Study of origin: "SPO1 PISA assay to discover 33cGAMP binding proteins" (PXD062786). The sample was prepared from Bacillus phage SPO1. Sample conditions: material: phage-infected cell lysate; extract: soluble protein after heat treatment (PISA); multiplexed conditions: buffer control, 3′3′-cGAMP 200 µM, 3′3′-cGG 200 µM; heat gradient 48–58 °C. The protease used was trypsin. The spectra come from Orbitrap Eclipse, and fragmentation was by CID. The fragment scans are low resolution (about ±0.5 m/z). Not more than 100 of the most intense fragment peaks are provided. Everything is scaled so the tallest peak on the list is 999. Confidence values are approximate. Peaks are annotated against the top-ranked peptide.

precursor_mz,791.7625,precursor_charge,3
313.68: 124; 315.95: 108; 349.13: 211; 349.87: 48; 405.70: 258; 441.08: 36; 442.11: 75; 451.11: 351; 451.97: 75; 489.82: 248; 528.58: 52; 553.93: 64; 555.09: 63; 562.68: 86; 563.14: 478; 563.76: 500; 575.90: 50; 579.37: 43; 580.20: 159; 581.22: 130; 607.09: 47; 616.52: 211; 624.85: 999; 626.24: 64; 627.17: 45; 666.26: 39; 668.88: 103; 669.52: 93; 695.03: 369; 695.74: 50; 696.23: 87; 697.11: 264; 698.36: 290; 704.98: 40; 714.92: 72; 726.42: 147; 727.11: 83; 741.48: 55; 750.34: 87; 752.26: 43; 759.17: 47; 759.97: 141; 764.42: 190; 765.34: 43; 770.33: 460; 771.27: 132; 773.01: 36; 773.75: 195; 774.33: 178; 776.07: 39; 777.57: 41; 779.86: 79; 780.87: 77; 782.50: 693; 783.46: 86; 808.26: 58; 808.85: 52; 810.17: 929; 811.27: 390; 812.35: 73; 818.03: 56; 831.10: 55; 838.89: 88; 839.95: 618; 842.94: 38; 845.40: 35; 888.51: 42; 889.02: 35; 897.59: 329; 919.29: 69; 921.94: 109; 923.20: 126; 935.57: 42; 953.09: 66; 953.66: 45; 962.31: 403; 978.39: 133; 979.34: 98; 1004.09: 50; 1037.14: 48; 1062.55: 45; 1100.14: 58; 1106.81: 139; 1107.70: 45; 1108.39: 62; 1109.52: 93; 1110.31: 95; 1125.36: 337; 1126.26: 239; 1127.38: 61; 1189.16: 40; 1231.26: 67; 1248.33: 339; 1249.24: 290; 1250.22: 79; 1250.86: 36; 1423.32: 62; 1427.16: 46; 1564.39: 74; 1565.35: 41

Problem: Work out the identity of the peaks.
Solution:
| m/z | ion |
|---|---|
| 451.11 | y1 |
| 580.20 | y2 |
| 695.03 | y3 |
| 808.26 | y4 |
| 1037.14 | y6 |
| 1248.33 | y8 |
| 624.85 | y8(2+) |
| 698.36 | y9(2+) |
| 782.50 | y11(2+) |
| 838.89 | y12(2+) |
| 442.11 | b1 |
| 626.24 | b3 |
| 313.68 | b3(2+) |
| 697.11 | b4 |
| 349.13 | b4(2+) |
| 810.17 | b5 |
| 405.70 | b5(2+) |
| 978.39 | b7 |
| 489.82 | b7(2+) |
| 1125.36 | b8 |
| 563.76 | b8(2+) |
| 668.88 | b10(2+) |
| 726.42 | b11(2+) |
| 839.95 | b13(2+) |
| 897.59 | b14(2+) |
| 962.31 | b15(2+) |
| 774.33 | b12-H2O(2+) |
| 451.97 | y1 13C |
| 811.27 | b5 13C |
| 979.34 | b7 13C |
| 1126.26 | b8 13C |
| 1249.24 | y8 13C |

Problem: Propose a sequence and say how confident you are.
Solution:
* (tmtpro)-HLAALPAM(ox)PNDNLDEK(tmtpro), almost certain, 99%

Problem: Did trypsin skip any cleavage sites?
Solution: None were missed.

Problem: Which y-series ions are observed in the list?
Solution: y1, y2, y3, y4, y6, y8, y9, y11 and y12.

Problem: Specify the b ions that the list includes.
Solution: b1, b3, b4, b5, b7, b8, b10, b11, b13, b14 and b15.

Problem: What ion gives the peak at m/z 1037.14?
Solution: m/z 1037.14 is y6: the last 6 residues (DNLDEK), charge 1+.